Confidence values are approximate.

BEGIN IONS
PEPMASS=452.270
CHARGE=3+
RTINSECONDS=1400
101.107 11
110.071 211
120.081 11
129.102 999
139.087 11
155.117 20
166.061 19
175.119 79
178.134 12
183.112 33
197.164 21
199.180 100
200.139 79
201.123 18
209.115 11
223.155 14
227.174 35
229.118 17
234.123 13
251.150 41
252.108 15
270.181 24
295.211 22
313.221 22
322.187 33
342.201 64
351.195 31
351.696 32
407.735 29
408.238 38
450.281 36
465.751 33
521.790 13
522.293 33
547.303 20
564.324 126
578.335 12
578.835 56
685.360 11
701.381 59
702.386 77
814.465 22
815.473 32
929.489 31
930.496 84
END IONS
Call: AKLLDLHNKFR
Confidence: tentative, 50%
Other possibilities: AKILDIHNKFR (tentative, 50%)
Explained peaks, taking the likeliest candidate: imm K 101.107 | imm H 110.071 | imm F 120.081 | y1 175.119 | b2-NH3 183.112 | b2 200.139 | b3-H2O 295.211 | b3 313.221 | y2 322.187 | int LLD 342.201 | y5^2+ 351.195 | y6^2+ 407.735 | y3 450.281 | y8^2+ 521.790 | y4-NH3 547.303 | y4 564.324 | y9^2+ 578.335 | y5 701.381 | y6 814.465 | y7 929.489

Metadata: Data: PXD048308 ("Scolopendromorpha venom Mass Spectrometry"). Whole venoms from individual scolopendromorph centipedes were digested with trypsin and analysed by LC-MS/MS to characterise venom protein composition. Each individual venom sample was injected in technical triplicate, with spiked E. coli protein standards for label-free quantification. Experimental condition: organism: Hemiscolopendra marginata; material: whole venom; extract: tryptic digest with spiked E. coli protein standards. Cleavage enzyme: trypsin. The spectra were recorded on Q Exactive HF.